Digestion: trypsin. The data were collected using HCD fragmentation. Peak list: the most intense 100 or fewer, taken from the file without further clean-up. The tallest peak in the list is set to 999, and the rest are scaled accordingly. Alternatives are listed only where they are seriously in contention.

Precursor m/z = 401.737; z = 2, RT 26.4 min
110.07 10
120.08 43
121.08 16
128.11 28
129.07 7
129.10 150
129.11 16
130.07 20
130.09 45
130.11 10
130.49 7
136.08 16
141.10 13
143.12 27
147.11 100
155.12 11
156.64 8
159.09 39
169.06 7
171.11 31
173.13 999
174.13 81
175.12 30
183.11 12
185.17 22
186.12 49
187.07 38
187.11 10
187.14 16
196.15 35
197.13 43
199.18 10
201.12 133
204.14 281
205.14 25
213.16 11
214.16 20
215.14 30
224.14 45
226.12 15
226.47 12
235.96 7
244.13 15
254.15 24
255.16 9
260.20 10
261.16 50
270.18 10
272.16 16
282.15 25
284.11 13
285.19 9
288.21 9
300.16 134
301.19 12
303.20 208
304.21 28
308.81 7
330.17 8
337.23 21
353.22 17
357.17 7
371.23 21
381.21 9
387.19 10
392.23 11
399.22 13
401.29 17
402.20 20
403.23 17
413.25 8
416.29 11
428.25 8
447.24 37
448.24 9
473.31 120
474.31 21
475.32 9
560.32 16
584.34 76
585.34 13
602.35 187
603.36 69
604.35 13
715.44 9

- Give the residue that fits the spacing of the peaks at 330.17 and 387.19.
  The gap comes to 57.02. The residue that fits is glycine (G), residue mass 57.02.

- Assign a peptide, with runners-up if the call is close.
  - SLEGIVGK, confident

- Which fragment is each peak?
  147.11 y(1), 204.14 y(2), 303.20 y(3), 416.29 y(4), 473.31 y(5), 602.35 y(6), 715.44 y(7), 201.12 b(2), 330.17 b(3), 387.19 b(4), 129.10 y(1)-H2O, 130.09 y(1)-NH3, 186.12 y(2)-H2O, 187.11 y(2)-NH3, 285.19 y(3)-H2O, 584.34 y(6)-H2O, 183.11 b(2)-H2O, 173.13 a(2), 143.12 internal GI-CO, 169.06 internal EG-H2O, 171.11 internal GI, 185.17 internal IV-CO, 187.07 internal EG, 213.16 internal IV, 270.18 internal GIV, 282.15 internal LEG-H2O, 300.16 internal LEG, 399.22 internal EGIV, 174.13 a(2) iso1, 205.14 y(2) iso1, 304.21 y(3) iso1, 474.31 y(5) iso1, 475.32 y(5) iso2, 585.34 y(6)-H2O iso1, 603.36 y(6) iso1